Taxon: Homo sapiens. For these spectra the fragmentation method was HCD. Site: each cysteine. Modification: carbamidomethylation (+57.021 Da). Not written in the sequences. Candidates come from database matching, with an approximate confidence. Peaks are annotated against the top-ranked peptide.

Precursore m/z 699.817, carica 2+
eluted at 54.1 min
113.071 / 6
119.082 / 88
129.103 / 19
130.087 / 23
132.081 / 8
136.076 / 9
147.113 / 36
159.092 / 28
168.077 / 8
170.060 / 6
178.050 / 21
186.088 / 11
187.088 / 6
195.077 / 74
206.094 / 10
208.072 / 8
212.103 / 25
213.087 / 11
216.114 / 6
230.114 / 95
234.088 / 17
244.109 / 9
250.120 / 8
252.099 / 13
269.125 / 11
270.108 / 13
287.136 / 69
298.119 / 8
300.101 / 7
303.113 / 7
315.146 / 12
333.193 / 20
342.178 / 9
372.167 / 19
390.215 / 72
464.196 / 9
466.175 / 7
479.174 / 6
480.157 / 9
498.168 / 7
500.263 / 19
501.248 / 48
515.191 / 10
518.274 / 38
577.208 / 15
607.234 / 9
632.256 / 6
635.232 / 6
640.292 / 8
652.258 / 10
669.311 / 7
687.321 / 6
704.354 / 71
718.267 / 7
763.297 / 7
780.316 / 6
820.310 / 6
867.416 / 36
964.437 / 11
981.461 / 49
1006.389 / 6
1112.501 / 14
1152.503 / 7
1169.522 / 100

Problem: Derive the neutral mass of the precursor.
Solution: Multiplying (m/z − 1.00728) by 2 gives a neutral mass of 1397.619 Da.

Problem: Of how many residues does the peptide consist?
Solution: It contains 11 residues.

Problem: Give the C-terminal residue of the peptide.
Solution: Lysine, written K.

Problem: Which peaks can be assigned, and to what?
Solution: 147.113 y1+ +K, 333.193 y2+ +W, 390.215 y3+ +G, 518.274 y4+ +Q, 704.354 y5+ +W, 867.416 y6+ +Y, 981.461 y7+ +N, 1112.501 y8+ +M, 1169.522 y9+ +G, 230.114 b2+ +TQ, 287.136 b3+ +G, 129.103 y1-H2O+, 130.087 y1-NH3+, 500.263 y4-H2O+, 501.248 y4-NH3+, 687.321 y5-NH3+, 964.437 y7-NH3+, 1152.503 y9-NH3+, 212.103 b2-H2O+, 213.087 b2-NH3+, 269.125 b3-H2O+, 270.108 b3-NH3+, 515.191 b5-NH3+, 186.088 internal QG, 216.114 internal GW-CO, 244.109 internal GW, 303.113 internal GMN, 315.146 internal WQ, 372.167 internal WQG, 464.196 internal NYW, 466.175 internal GMNY, 136.076 immonium Y, 159.092 immonium W

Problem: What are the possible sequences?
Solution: TQGMNYWQGWK, probability 0.99

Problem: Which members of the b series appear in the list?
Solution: b2 and b3.

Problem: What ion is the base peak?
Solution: At m/z 1169.522 the ion is y9+, which denotes the last 9 residues (GMNYWQGWK), charge 1+.

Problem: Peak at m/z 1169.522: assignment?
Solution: Ion y9+ is the peak at m/z 1169.522: the last 9 residues (GMNYWQGWK), charge 1+.

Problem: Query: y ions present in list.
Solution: y1, y2, y3, y4, y5, y6, y7, y8 and y9.